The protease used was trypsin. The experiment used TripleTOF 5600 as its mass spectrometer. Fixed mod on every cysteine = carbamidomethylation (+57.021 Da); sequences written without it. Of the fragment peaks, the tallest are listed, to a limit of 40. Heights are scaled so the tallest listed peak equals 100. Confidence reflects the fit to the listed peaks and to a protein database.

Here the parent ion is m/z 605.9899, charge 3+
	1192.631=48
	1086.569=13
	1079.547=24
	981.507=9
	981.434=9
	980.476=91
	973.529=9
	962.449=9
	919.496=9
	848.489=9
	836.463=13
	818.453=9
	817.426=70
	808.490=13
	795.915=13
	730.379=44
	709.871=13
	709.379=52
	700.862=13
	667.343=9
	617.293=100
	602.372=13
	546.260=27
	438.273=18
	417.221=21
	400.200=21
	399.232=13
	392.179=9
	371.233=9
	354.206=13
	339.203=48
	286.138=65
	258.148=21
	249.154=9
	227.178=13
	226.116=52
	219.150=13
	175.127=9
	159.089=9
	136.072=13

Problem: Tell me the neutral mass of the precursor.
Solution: Taking the proton mass 1.00728 off the m/z and then multiplying by 3 gives 1814.948 Da.

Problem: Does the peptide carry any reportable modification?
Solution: None.

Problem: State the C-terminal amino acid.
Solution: Arginine, R.

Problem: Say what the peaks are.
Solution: 417.221 -> y3 +QNR | 546.260 -> y4 +E | 617.293 -> y5 +A | 730.379 -> y6 +L | 817.426 -> y7 +S | 980.476 -> y8 +Y | 1079.547 -> y9 +V | 1192.631 -> y10 +L | 709.379 -> y12²⁺ +PQ | 286.138 -> b3 +GDI | 1086.569 -> b10 | 400.200 -> y3-NH3 | 700.862 -> y12-NH3²⁺ | 258.148 -> a3 | 226.116 -> PQ internal | 339.203 -> LPQ internal

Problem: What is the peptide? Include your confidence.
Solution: {"GDILPQLVYSLAEQNR": "99%"}

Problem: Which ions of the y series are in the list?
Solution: y3, y4, y5, y6, y7, y8, y9, y10 and y12.

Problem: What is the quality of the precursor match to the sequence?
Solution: The deviation from the calculated m/z of 605.9915 is -2.6 ppm.

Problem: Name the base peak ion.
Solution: At m/z 617.293 the ion is y5, which denotes the last 5 residues (AEQNR), charge 1+.

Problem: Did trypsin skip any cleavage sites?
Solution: Zero.